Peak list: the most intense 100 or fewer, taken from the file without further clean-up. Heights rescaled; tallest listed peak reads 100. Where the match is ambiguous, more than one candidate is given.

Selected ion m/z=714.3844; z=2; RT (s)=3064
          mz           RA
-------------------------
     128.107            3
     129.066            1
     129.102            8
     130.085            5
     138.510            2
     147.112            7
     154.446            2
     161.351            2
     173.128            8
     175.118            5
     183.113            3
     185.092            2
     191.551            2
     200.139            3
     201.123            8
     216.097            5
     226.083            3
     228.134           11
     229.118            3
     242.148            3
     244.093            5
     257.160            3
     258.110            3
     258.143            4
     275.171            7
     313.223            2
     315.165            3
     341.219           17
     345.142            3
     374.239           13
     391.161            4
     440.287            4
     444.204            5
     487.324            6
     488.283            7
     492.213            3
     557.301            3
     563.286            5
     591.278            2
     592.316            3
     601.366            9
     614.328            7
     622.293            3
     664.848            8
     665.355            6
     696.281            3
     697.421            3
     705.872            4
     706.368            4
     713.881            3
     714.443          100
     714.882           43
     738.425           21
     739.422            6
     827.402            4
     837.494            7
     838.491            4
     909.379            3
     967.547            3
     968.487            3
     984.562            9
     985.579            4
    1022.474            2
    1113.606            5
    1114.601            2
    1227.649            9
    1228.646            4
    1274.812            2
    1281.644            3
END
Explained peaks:
147.11	y1+ +K
374.24	y3+ +NL
488.28	y4+ +N
601.37	y5+ +I
738.43	y6+ +H
837.49	y7+ +V
984.56	y8+ +F
1113.61	y9+ +E
557.30	y9++
1227.65	y10+ +N
614.33	y10++
664.85	y11++ +T
201.12	b2+ +VT
315.17	b3+ +N
444.20	b4+ +E
591.28	b5+ +F
827.40	b7+ +VH
1281.64	b11+
129.10	y1-H2O+
130.09	y1-NH3+
183.11	b2-H2O+
173.13	a2+
563.29	a5+
705.87	precursor-NH3++
200.14	internal-IN-CO
216.10	internal-TN
226.08	internal-NE-H2O
228.13	internal-IN
244.09	internal-NE
345.14	internal-TNE
391.16	internal-NEF
665.36	y11++ isotope
706.37	precursor-NH3++ isotope
739.42	y6+ isotope
838.49	y7+ isotope
1114.60	y9+ isotope
1228.65	y10+ isotope
Top hit: VTNEFVHINNLK [0.99]
Calculated monoisotopic mass: 1426.7569 Da
Precursor mass error: -1.8 ppm
Share of listed intensity explained: 47%
Bond coverage: 10 of 11
Source protein: Serine/threonine-protein phosphatase 6 catalytic subunit (PPP6C, O00743)
Protein positions: 220-231
Protein's organism: Homo sapiens
Observed mass: 1426.754 Da

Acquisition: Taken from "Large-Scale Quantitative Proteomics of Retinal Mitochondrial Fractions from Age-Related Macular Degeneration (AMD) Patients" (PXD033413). The sample derives from Homo sapiens. The sample: material: retinal pigment epithelium, organelle-enriched fraction; clinical group: no AMD (Minnesota Grading System stage 1). The protein sample was treated with trypsin for digestion. Mass spectrometer used: Orbitrap Fusion Lumos.